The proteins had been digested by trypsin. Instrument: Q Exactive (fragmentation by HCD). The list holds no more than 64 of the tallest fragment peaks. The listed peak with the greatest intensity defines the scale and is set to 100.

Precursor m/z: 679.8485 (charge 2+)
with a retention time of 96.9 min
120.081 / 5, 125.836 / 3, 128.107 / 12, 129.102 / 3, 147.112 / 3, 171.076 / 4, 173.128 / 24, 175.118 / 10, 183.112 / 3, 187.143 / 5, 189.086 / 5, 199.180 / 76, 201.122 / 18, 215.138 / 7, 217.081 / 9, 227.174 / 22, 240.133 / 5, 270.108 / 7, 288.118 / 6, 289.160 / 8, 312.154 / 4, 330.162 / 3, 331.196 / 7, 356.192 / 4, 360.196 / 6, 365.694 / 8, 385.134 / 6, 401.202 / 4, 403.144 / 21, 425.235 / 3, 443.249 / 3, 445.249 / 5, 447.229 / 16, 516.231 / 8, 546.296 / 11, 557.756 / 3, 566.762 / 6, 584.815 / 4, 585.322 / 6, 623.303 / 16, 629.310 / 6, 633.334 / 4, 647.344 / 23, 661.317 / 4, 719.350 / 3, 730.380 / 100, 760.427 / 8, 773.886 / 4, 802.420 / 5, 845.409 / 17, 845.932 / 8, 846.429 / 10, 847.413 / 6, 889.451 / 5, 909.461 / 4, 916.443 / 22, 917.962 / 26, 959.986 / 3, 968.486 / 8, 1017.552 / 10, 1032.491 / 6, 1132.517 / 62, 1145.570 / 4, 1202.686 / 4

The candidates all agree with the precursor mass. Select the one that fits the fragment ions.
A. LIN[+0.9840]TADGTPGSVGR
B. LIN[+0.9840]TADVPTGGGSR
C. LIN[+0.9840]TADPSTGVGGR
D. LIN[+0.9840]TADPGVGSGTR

C

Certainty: confident
Matched peaks: 175.118: y1, 289.160: y3, 445.249: y5, 546.296: y6, 633.334: y7, 730.380: y8, 365.694: y8^2, 845.409: y9, 916.443: y10, 1132.517: y12, 566.762: y12^2, 623.303: y13^2, 227.174: b2, 443.249: b4, 629.310: b6, 557.756: y12-H2O^2, 425.235: b4-H2O, 199.180: a2, 171.076: int ST-H2O, 189.086: int ST, 217.081: int N[+0.9840]T, 270.108: int N[+0.9840]TA-H2O, 288.118: int N[+0.9840]TA, 312.154: int IN[+0.9840]T-H2O, 330.162: int IN[+0.9840]T, 401.202: int IN[+0.9840]TA, 403.144: int N[+0.9840]TAD